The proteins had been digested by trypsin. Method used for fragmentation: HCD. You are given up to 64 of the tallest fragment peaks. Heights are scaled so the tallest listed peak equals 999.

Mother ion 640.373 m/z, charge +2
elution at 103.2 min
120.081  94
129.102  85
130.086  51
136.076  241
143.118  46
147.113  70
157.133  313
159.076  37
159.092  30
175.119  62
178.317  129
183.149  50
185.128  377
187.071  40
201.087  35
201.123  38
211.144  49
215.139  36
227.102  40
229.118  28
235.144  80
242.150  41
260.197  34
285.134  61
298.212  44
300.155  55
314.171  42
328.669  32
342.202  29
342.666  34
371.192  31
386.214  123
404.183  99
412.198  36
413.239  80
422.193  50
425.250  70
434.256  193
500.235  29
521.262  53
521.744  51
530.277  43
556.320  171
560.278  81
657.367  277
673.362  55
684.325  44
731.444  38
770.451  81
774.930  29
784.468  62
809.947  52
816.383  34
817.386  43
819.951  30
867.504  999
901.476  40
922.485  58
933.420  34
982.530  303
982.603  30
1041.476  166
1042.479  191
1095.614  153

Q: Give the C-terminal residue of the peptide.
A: Arginine, written R.

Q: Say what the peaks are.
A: 175.119 [y1], 386.214 [y3], 556.320 [y5], 657.367 [y6], 770.451 [y7], 867.504 [y8], 434.256 [y8++], 982.530 [y9], 1095.614 [y10], 185.128 [b2], 298.212 [b3], 413.239 [b4], 425.250 [y8-H2O++], 157.133 [a2], 159.076 [internal-TG], 183.149 [internal-PL-CO], 201.123 [internal-ID-CO], 211.144 [internal-PL], 215.139 [internal-LT], 229.118 [internal-ID], 342.202 [internal-LID]

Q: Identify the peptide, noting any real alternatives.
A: ALIDPLTGLPNR
Posterior probability: 85%
Other candidates: ALLDPLTGLPNR 10%
The I/L forms fit the peaks equally well.
Likely also present: HFHVYLQPDRDSDEGAIGVHGITDEFLK, 5+, precursor 639.92. Ions: 147.113 [y1], 260.197 [y2], 285.134 [b2], 422.193 [b3], 521.262 [b4], 684.325 [b5], 922.485 [y8]